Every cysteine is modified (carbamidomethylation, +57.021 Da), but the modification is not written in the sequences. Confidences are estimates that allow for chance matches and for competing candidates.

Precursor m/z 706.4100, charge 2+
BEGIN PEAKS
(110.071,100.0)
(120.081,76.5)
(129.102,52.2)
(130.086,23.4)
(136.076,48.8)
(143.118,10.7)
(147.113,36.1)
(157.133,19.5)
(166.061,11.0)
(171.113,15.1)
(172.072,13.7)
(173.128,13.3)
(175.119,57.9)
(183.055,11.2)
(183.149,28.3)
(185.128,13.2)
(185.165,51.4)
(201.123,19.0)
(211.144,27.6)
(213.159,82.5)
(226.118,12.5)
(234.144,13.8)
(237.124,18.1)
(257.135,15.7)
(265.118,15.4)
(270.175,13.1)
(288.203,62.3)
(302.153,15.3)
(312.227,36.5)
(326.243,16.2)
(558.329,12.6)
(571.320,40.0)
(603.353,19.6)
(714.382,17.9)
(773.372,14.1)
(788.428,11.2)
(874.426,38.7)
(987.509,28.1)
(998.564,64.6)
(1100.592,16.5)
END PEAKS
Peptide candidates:
1. VIVLLTSDAPDLR, near certain
Mods: none; Molecular formula: C63H110N16O20; Calculated monoisotopic mass: 1410.8082 Da; Precursor mass error: -2.0 ppm; Share of listed intensity explained: 37%; Backbone bonds with an ion: 8 of 12; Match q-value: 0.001
Ions assigned: 175.119 y1, 185.165 a2, 213.159 b2, 288.203 y2, 312.227 b3, 326.243 int IVL, 571.320 y5, 773.372 y7, 874.426 y8, 987.509 y9, 1100.592 y10

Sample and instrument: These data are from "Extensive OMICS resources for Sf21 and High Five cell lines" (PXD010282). Species in the dataset: Spodoptera frugiperda and Trichoplusia ni. Digested with trypsin. Fragments with a clear isotope pattern were recalculated as singly charged ions.